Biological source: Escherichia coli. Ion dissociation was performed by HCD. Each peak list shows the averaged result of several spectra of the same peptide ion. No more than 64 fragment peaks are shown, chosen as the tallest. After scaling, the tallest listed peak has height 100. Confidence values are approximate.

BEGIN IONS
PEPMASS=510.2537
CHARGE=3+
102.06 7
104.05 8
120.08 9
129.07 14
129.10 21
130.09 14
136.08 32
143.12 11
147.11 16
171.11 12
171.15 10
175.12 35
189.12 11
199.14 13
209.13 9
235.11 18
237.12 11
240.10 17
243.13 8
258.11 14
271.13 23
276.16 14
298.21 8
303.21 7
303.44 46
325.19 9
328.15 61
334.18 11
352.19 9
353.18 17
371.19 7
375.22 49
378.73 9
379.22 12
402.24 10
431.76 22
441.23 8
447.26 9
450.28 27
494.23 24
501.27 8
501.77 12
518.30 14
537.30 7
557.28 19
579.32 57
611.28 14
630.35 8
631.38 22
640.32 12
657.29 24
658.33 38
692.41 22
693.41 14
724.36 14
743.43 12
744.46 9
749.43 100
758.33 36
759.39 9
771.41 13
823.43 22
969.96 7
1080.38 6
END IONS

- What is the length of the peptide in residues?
  12 residues long.

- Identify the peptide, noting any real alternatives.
  WRVDTLTYSMEK
Estimated probability: 0.99

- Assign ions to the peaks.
  y1 at 147.11, y2 at 276.16, y4 at 494.23, y5 at 657.29, y6 at 758.33, b4 at 557.28, b5 at 658.33, b6 at 771.41, y1-H2O at 129.10, y1-NH3 at 130.09, b5-H2O at 640.32, a6 at 743.43, E immonium at 102.06, M immonium at 104.05, Y immonium at 136.08

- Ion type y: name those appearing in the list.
  y1, y2, y4, y5 and y6.

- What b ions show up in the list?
  b4, b5 and b6.

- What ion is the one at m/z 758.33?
  The ion y6 accounts for m/z 758.33: the last 6 residues (TYSMEK), charge 1+.

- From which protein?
  Hydroxamate siderophore receptor FhuE (fhuE, P16869), residues 478 to 489.